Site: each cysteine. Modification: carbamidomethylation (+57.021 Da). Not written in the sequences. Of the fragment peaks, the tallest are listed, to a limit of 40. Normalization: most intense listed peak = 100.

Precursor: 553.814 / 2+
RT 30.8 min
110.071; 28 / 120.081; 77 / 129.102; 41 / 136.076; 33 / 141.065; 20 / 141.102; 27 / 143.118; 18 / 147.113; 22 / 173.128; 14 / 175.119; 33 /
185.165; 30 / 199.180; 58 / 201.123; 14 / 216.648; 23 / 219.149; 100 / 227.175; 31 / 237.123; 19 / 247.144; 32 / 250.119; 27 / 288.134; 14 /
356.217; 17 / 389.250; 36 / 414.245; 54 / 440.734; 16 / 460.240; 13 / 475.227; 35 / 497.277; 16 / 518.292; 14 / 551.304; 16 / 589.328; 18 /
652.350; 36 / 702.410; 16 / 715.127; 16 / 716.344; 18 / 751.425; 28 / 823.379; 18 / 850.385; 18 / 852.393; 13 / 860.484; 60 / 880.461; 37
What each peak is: 147.11: y(1); 389.25: y(2); 702.41: y(5); 860.48: y(7); 247.14: b(2); 518.29: b(5); 589.33: b(6); 129.10: y(1)-H2O; 219.15: a(2); 120.08: imm. F
Match: FVSALAEK(gg)K [almost certain, 99%]
Chemical formula: C50H83N13O15 | Theoretical neutral mass: 1105.6132 Da | Explained intensity: 36% | Backbone bonds with an ion: 6 of 8 | From protein: 60s ribosomal protein l28 (A0A0F7SY71) | Residues the ladder does not order: F1-V2, S3-A4

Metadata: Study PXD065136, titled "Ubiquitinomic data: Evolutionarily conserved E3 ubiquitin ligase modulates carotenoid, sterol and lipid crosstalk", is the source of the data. Source organism: Phaffia rhodozyma. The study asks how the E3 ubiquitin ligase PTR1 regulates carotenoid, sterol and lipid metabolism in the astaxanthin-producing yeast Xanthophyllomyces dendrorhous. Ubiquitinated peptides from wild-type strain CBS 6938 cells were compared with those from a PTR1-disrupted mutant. The sample: strain: CBS 6938; genotype: wild type; material: cells; time: 12 h culture; extract: K-ε-GG ubiquitin remnant peptide enrichment. The enzyme used for digestion was trypsin. MS instrument: Q Exactive HF-X | fragmentation: HCD.